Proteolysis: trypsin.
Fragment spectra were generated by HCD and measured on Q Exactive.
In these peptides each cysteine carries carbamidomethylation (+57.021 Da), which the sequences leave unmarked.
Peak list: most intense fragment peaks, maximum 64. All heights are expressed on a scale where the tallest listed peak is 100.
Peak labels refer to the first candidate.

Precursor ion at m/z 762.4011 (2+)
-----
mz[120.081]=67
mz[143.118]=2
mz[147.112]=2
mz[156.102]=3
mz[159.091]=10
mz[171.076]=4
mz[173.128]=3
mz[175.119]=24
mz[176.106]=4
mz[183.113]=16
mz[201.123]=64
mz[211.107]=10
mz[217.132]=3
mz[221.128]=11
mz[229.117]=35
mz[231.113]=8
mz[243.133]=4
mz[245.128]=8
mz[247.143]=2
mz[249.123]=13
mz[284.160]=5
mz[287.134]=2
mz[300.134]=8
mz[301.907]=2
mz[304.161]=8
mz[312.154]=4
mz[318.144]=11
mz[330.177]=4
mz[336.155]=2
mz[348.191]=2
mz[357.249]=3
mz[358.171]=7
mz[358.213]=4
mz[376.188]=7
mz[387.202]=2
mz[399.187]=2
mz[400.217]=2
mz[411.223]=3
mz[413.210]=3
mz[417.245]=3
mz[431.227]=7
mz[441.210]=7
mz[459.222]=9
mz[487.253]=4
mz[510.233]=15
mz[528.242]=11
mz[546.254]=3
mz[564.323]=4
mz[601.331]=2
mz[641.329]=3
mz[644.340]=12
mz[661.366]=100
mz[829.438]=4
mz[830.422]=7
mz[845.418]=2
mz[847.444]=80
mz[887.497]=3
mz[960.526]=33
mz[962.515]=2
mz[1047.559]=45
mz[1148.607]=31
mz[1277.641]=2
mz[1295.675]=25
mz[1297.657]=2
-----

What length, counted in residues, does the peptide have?
Residues: 12.

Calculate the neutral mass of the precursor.
1522.788 Da, from (m/z − 1.00728) × 2.

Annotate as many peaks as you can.
175.119 (y1); 304.161 (y2); 417.245 (y3); 661.366 (y5); 847.444 (y6); 960.526 (y7); 1047.559 (y8); 1148.607 (y9); 1295.675 (y10); 229.117 (b2); 376.188 (b3); 287.134 (y2-NH3); 400.217 (y3-NH3); 644.340 (y5-NH3); 829.438 (y6-H2O); 830.422 (y6-NH3); 211.107 (b2-H2O); 459.222 (b4-H2O); 546.254 (b5-H2O); 845.418 (b7-H2O); 201.123 (a2); 348.191 (a3); 217.132 (int(PF-CO)); 221.128 (int(FT-CO)); 231.113 (int(FT-H2O)); 243.133 (int(IE)); 245.128 (int(PF)); 247.143 (int(VF)); 249.123 (int(FT)); 318.144 (int(FTS-H2O)); 336.155 (int(FTS)); 358.213 (int(PFI)); 387.202 (int(SLW)); 487.253 (int(PFIE)); 120.081 (immonium F); 159.091 (immonium W)

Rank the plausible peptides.
EVFTSLWPFIER
How sure: 99%

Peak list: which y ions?
y1, y2, y3, y5, y6, y7, y8, y9 and y10.